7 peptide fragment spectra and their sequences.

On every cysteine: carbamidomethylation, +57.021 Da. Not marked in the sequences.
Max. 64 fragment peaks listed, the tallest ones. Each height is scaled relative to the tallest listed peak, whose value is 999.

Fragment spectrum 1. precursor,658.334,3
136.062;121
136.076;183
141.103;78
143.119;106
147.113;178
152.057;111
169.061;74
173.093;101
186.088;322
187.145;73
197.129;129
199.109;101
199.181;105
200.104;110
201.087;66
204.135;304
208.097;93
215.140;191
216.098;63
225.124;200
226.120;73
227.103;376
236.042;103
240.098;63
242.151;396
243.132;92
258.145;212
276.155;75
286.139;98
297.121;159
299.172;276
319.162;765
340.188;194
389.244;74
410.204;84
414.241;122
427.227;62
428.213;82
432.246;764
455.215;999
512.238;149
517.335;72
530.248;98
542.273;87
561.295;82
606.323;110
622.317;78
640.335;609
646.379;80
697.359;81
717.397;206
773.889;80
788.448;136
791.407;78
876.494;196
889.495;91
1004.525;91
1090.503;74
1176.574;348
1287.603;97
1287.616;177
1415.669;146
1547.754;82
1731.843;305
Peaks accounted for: 147.113 is y1; 276.155 is y2; 389.244 is y3; 517.335 is y4; 646.379 is y5; 788.448 is y7; 889.495 is y8; 1004.525 is y9; 1176.574 is y11; 773.889 is y14++; 1731.843 is y16; 242.151 is b2; 299.172 is b3; 427.227 is b4; 258.145 is y2-H2O; 1287.603 is y12-NH3; 1415.669 is y13-H2O; 225.124 is b2-NH3; 410.204 is b4-NH3; 428.213 is internal GQLE
Candidate: LQGQLEQGDDTAAEKLEK
Certainty: 0.99
Next best: -

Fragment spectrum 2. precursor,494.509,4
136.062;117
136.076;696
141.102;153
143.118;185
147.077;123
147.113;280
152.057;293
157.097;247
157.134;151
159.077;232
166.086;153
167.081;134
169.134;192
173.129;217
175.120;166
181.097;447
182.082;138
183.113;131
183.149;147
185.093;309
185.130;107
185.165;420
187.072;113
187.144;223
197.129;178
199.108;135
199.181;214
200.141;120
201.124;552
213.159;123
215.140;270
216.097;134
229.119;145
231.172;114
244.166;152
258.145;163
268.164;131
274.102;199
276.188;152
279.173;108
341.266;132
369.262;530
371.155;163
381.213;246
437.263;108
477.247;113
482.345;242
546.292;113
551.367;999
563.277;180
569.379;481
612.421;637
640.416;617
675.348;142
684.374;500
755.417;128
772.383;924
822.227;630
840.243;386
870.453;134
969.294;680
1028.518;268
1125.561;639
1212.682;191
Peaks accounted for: 147.113 is y1; 244.166 is y4++; 201.124 is b2; 1125.561 is b10; 563.277 is b10++; 183.113 is b2-H2O; 173.129 is a2
Candidate: SLATKEKDDHFESVQLK
Certainty: 0.90
Next best: -

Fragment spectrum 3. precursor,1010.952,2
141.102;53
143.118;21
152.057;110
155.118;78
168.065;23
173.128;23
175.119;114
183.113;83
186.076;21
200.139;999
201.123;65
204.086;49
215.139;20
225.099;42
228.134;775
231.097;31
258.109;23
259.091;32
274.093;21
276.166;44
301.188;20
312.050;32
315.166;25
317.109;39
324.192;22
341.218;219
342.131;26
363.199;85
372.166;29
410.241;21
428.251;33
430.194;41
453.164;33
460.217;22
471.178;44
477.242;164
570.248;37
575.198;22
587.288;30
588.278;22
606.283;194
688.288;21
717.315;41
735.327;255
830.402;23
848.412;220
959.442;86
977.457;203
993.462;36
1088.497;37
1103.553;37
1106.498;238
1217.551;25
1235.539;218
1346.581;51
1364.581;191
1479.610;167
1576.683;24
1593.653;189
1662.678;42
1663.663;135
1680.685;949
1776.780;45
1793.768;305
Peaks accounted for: 175.119 is y1; 276.166 is y2; 363.199 is y3; 1793.768 is y15; 228.134 is b2; 200.139 is a2
Candidate: LNPFSDEFDYDLAMSTR
Certainty: 0.90
Next best: -

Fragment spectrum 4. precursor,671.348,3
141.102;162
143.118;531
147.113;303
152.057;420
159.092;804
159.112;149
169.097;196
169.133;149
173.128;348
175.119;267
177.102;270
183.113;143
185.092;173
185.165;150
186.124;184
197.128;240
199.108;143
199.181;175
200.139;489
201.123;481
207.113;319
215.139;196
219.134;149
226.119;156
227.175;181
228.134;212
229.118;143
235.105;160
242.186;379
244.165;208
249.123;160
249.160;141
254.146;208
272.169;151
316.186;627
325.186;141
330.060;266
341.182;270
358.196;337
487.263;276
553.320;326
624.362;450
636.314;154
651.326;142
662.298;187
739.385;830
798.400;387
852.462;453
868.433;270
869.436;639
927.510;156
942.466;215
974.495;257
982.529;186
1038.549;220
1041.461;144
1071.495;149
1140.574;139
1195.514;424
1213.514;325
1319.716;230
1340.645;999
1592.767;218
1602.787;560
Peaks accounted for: 175.119 is y1; 553.320 is y5; 624.362 is y6; 739.385 is y7; 852.462 is y8; 1038.549 is y9; 1319.716 is y12; 235.105 is b2; 974.495 is b10; 207.113 is a2; 341.182 is internal DKP; 159.092 is immonium W
Candidate: FSTGGDKPAIWLDAGIHAR
Certainty: 0.90
Next best: -

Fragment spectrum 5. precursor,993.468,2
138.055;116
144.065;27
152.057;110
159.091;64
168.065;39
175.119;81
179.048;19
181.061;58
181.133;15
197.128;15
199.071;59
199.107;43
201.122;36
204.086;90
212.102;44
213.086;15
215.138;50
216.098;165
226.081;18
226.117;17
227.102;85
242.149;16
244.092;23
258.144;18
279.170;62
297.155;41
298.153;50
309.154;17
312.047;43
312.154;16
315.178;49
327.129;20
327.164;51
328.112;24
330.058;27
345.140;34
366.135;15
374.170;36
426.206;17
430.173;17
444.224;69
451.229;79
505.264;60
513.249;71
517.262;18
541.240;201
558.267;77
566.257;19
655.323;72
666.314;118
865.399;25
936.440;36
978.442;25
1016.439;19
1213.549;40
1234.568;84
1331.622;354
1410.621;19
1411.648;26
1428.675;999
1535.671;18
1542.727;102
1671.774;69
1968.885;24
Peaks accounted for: 175.119 is y1; 451.229 is y3; 566.257 is y4; 865.399 is y7; 1234.568 is y11; 1331.622 is y12; 666.314 is y12++; 1428.675 is y13; 1542.727 is y14; 1671.774 is y15; 315.178 is b2; 444.224 is b3; 558.267 is b4; 655.323 is b5; 1411.648 is y13-NH3; 298.153 is b2-NH3; 541.240 is b4-NH3; 212.102 is internal NP; 216.098 is internal EN-CO; 226.081 is internal EN-H2O; 242.149 is internal AGL; 244.092 is internal EN; 309.154 is internal NPP; 430.173 is internal WEN; 159.091 is immonium W
Candidate: KWENPPPSNAGLEDFER
Certainty: 0.99
Next best: -

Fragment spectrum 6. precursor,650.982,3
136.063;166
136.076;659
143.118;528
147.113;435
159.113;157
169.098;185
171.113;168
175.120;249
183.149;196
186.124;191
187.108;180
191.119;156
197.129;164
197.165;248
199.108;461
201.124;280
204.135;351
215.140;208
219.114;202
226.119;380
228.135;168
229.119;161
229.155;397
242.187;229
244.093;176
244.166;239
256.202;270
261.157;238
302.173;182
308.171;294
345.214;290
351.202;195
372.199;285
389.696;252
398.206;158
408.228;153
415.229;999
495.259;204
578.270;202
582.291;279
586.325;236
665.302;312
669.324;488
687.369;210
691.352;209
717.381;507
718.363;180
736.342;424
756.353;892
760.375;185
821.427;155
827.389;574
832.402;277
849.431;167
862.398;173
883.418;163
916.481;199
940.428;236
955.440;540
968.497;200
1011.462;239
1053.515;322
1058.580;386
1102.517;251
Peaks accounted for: 147.113 is y1; 204.135 is y2; 351.202 is y3; 408.228 is y4; 495.259 is y5; 582.291 is y6; 669.324 is y7; 756.353 is y8; 827.389 is y9; 955.440 is y11; 1102.517 is y12; 691.352 is b6; 389.696 is b7++; 849.431 is b8; 1053.515 is b10; 186.124 is y2-H2O; 187.108 is y2-NH3; 578.270 is y13-H2O++; 862.398 is y18-NH3++; 760.375 is b7-H2O; 832.402 is b8-NH3; 183.149 is a2; 821.427 is a8; 665.302 is internal PQQSHS
Candidate: LPQQSHSAFGAASSSSGFGK
Certainty: 0.99
Next best: -

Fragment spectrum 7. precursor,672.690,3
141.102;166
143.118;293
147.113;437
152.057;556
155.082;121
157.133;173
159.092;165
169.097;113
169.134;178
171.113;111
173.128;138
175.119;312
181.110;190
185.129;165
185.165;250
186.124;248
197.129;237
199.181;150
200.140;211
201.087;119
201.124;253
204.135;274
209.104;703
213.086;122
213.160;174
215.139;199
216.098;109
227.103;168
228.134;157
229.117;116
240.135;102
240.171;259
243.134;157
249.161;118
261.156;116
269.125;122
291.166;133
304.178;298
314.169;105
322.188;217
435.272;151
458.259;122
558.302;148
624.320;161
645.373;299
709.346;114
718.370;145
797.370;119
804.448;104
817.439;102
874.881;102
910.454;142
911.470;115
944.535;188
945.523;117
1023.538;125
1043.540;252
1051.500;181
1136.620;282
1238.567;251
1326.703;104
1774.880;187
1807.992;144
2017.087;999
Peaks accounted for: 147.113 is y1; 204.135 is y2; 718.370 is y7; 817.439 is y8; 1043.540 is y10; 1774.880 is y16; 186.124 is y2-H2O
Candidate: KLYGVQFHPEVGLTENGK
Certainty: 0.90
Next best: -

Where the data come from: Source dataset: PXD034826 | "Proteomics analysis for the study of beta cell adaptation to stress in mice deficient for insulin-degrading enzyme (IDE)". The specimen is from Mus musculus. The proteins had been digested by trypsin. Source instrument: timsTOF. Fragment m/z values are singly charged equivalents where a charge could be assigned, and as recorded otherwise.